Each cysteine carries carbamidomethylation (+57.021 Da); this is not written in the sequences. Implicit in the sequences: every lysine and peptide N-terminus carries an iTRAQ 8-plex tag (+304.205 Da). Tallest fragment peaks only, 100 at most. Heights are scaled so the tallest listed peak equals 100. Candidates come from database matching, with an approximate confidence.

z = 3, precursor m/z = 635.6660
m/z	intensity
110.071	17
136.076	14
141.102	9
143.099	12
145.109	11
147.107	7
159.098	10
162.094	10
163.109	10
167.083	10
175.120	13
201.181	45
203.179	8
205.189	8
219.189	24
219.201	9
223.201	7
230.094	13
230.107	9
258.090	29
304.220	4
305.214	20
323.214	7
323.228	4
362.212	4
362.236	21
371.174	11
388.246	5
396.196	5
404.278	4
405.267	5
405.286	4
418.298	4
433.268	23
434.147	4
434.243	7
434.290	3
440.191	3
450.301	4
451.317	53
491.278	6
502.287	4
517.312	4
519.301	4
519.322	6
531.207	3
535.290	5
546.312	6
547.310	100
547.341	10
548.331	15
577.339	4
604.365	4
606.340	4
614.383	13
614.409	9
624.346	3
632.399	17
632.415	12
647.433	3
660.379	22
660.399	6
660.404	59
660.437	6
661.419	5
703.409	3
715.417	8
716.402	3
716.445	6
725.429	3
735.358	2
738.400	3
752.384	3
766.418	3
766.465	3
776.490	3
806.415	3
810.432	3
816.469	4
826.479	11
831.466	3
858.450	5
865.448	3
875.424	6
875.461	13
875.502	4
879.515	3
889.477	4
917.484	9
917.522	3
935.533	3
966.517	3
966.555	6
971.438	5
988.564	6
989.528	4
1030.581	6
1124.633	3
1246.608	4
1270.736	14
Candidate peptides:
  GANIPCLCTYK (secure)
Mass error: -18.2 ppm
Matched intensity: 33%
Bond coverage: 9 of 10
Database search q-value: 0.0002
Labelled peaks: imm. Y = 136.076, intact tag = 305.214, b1 = 362.236, int IPC = 371.174, b2 = 433.268, y1-17 = 434.290, y1 = 451.317, a3 = 519.322, int PCLC = 531.207, b3 = 547.310, y2 = 614.383, b4 = 660.399, y3 = 715.417, y4-17 = 858.450, y4 = 875.461, b6 = 917.484, y5 = 988.564, b7 = 1030.581

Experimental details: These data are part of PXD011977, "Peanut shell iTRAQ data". Derived from Arachis hypogaea. Sample conditions: run type: fraction series; material: shell; extract: high-pH reversed-phase peptide fraction; itraq channels: mixed treatment conditions. Proteolysis: trypsin. The instrument was TripleTOF 5600.